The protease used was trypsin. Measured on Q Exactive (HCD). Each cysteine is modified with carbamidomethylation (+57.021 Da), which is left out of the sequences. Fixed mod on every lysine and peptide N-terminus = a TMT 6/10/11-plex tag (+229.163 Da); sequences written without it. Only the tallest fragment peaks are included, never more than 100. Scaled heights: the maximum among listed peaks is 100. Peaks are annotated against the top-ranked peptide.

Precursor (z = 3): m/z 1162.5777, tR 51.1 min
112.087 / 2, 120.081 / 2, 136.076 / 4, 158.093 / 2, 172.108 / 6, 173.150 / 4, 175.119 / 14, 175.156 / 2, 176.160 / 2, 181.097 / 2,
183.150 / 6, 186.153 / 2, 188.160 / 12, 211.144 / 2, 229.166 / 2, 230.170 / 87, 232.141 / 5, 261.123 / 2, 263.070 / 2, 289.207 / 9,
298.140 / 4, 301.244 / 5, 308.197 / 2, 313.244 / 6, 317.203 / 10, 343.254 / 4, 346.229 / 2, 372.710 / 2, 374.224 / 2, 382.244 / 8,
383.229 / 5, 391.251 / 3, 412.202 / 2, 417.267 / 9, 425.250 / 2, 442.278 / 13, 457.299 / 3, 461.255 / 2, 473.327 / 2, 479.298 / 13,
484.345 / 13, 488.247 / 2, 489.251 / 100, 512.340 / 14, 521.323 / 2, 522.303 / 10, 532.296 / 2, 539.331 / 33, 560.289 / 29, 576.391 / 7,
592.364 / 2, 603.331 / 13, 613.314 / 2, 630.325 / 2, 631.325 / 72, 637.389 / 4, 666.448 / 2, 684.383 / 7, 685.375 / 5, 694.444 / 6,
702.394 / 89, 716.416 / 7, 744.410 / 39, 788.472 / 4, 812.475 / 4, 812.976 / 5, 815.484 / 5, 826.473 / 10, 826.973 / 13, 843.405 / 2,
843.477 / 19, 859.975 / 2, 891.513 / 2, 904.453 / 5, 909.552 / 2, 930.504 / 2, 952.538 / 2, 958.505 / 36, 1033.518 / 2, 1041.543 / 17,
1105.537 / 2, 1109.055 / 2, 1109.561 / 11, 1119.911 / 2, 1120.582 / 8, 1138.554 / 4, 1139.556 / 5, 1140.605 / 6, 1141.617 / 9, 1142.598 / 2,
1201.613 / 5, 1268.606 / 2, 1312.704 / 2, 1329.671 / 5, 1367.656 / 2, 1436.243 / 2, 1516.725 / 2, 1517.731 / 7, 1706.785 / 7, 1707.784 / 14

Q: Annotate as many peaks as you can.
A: Imm-R-NH3 = 112.087, Imm-F = 120.081, Imm-Y = 136.076, y1-NH3 = 158.093, y1 = 175.119, int PL-CO = 183.150, int PL = 211.144, cleaved tag = 230.170, y2 = 232.141, int YP = 261.123, int DM[+15.9949] = 263.070, a1 = 289.207, int PPL = 308.197, b1 = 317.203, a2 = 346.229, b2 = 374.224, y4-NH3 = 425.250, y4 = 442.278, a3 = 461.255, b3 = 489.251, int PGK = 512.340, y5-NH3 = 522.303, a4 = 532.296, y5 = 539.331, b4 = 560.289, a5 = 603.331, b5-H2O = 613.314, b5 = 631.325, y6 = 702.394, a6 = 716.416, b6 = 744.410, a7 = 815.484, b7 = 843.477, y8 = 904.453, a8 = 930.504, b8 = 958.505, y9-H2O = 1033.518, b9-CH4SO = 1041.543, b9 = 1105.537, y10 = 1138.554, y10 M+1 = 1139.556, b10-CH4SO = 1140.605, b10-CH4SO M+1 = 1141.617, y15-CH4SO = 1706.785, y15-CH4SO M+1 = 1707.784

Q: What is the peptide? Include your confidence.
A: SGDAAIVDM[+15.9949]VPGKPM[+15.9949]CVESFSDYPPLGR, probability 0.98

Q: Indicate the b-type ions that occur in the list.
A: b1, b2, b3, b4, b5, b6, b7, b8 and b9.